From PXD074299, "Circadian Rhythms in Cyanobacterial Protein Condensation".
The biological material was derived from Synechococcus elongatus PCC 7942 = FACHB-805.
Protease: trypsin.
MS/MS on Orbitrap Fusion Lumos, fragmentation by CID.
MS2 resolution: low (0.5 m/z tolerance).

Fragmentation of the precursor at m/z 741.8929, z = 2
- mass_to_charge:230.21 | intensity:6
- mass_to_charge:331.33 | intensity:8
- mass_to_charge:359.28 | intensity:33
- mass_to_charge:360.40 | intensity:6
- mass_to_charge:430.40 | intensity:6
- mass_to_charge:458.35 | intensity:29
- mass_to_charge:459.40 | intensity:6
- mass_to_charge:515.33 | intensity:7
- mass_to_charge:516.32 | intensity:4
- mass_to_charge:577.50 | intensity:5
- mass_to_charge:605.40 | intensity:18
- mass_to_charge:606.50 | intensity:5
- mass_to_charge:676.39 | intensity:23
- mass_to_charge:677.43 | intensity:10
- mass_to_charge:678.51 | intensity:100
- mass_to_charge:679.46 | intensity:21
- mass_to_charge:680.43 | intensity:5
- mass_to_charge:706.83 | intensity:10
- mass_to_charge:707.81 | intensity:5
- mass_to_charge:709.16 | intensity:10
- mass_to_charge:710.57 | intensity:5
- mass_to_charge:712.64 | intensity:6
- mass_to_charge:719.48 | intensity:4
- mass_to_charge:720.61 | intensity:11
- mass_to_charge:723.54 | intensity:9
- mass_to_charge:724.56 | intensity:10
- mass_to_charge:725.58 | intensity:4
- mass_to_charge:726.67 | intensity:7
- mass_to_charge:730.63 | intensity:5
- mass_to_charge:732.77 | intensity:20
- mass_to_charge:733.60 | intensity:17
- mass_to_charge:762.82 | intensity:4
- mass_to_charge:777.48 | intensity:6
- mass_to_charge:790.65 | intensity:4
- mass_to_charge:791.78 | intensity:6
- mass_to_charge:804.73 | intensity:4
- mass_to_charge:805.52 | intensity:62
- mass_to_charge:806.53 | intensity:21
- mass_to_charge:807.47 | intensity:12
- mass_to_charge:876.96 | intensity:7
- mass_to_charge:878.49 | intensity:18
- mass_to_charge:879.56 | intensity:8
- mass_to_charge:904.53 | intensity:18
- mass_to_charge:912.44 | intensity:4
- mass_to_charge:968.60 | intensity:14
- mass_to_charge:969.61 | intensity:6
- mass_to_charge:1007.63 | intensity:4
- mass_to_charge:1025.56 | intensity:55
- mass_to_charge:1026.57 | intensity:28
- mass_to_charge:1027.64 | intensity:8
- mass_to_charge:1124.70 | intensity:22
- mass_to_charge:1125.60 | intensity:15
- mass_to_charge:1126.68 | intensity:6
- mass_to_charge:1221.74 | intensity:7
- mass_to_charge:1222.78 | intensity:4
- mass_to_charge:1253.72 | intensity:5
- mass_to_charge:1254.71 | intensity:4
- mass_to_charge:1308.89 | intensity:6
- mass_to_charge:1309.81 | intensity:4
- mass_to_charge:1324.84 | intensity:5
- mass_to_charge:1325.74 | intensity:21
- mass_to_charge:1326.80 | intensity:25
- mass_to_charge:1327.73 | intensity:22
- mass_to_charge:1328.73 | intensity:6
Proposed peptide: [+229.1629]-EVFAEYGPVSR (prob. 0.99)
Mods: a TMT 6/10/11-plex tag on the N-terminus | Mass error: -0.3 ppm | Matched intensity: 66% | Cleavages seen: 7 of 10 | Measured neutral mass: 1481.771 Da | Order taken from the database: G7-V9, S10-R11
Explained peaks:
| m/z | ion |
|---|---|
| 515.33 | y5 |
| 678.51 | y6 |
| 807.47 | y7 |
| 878.49 | y8 |
| 1025.56 | y9 |
| 1124.70 | y10 |
| 359.28 | b1 |
| 605.40 | b3 |
| 676.39 | b4 |
| 805.52 | b5 |
| 968.60 | b6 |
| 1221.74 | b9 |
| 331.33 | a1 |
| 430.40 | a2 |
| 577.50 | a3 |
| 777.48 | a5 |
| 458.35 | y4 or b2 |
| 732.77 | prec-H2O^2 |
| 360.40 | b1+i |
| 606.50 | b3+i |
| 677.43 | b4+i |
| 679.46 | y6+i |
| 806.53 | b5+i |
| 879.56 | y8+i |
| 969.61 | b6+i |
| 1026.57 | y9+i |
| 1125.60 | y10+i |
| 1222.78 | b9+i |